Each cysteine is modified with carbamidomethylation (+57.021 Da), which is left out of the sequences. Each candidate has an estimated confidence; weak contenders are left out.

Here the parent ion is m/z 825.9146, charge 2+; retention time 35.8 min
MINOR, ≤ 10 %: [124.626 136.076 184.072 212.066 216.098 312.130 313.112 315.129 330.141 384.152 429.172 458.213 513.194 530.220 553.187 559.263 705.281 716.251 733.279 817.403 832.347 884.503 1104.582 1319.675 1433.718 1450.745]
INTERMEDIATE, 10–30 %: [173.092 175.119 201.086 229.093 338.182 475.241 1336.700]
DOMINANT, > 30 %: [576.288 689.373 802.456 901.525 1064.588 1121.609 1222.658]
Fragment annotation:
175.119,y1 +R
338.182,y2 +Y
475.241,y3 +H
576.288,y4 +T
689.373,y5 +I
802.456,y6 +I
901.525,y7 +V
1064.588,y8 +Y
1121.609,y9 +G
1222.658,y10 +T
1336.700,y11 +N
1450.745,y12 +N
201.086,b2 +AE
315.129,b3 +N
429.172,b4 +N
530.220,b5 +T
458.213,y3-NH3
559.263,y4-NH3
884.503,y7-NH3
1104.582,y9-NH3
1319.675,y11-NH3
1433.718,y12-NH3
513.194,b5-NH3
733.279,b7-NH3
832.347,b8-NH3
173.092,a2
817.403,prec-NH3++
216.098,int(NT)
229.093,int(NN)
312.130,int(NNT-H2O)
330.141,int(NNT)
136.076,Y immonium
Best match: AENNTGYVIITHYR
Confidence: 99%
Modifications: none
Elemental formula: C73H111N21O23
Monoisotopic mass: 1649.8162 Da
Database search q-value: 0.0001
Order not shown by the fragments: A1-E2

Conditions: Recorded for this sample: organism: Metallosphaera javensis; material: whole cells; treatment: none (host monoculture). Digest: trypsin. Fragment spectra were generated by HCD and measured on Orbitrap Exploris 480.